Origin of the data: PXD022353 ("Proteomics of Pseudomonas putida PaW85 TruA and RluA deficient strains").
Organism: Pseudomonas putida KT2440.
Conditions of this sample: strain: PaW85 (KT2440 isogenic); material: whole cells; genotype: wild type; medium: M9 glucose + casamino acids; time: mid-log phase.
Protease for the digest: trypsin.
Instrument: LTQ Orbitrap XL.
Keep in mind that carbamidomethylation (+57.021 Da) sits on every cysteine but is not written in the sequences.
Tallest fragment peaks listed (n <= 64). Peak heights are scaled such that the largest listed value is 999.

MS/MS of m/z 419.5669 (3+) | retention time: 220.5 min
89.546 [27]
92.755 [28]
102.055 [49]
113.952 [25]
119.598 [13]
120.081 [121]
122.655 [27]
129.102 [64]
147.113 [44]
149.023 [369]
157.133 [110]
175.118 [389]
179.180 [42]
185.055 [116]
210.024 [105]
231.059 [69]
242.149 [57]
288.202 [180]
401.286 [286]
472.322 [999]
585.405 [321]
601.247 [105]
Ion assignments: 175.12 = y1 +R, 288.20 = y2 +L, 401.29 = y3 +L, 472.32 = y4 +A, 585.41 = y5 +I, 231.06 = b2 +DD, 601.25 = b5 +LQE, 242.15 = internal LQ, 102.06 = E immonium
Peptide call: DDLQEAIALLR
ID confidence: near certain, 99%
Modifications: none | Calculated mass: 1255.6772 Da | Precursor error: +1.3 ppm | Explained intensity: 69% | Cleavages seen: 7 of 10 | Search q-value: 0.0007 | Species: Pseudomonas putida | Neutral mass: 1255.679 Da | Residues whose order the peaks leave open: L3-E5